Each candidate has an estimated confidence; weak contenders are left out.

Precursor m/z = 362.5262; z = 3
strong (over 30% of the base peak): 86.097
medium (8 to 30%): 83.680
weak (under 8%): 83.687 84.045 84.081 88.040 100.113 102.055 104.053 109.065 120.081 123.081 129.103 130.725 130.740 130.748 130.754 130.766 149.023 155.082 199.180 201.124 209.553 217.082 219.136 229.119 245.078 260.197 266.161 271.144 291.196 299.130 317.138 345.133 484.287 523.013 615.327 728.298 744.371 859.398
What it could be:
1) ILDEMSHKL, 0.99
Molecular formula: C47H80N12O15S; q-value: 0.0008; Source protein: Dihydroxyacetone phosphate acyltransferase (GNPAT, O15228); Location: 106-114; Taxon: Homo sapiens
Peak identities:
* 84.045 = E-H2O immonium
* 84.081 = K-NH3 immonium
* 86.097 = L/I immonium
* 88.040 = D immonium
* 102.055 = E immonium
* 104.053 = M immonium
* 199.180 = a2
* 201.124 = internal LD-CO
* 217.082 = internal DE-CO
* 229.119 = internal LD
* 245.078 = internal DE
* 260.197 = y2
* 266.161 = internal HK
* 484.287 = y4
* 615.327 = y5
* 744.371 = y6
* 859.398 = y7

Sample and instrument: Sample source (organism): Homo sapiens. The study sought tumor-specific antigens for an anti-leukemia vaccine by deep profiling of MHC class I-presented peptides from primary acute myeloid leukemia samples of 19 patients. Immunopeptidomes were searched against personalized canonical proteomes derived from each patient's RNA sequencing. One patient sample was expanded as a xenograft tumor in immunodeficient mice. Protease digestion: not performed. Instrument for these spectra: Q Exactive HF.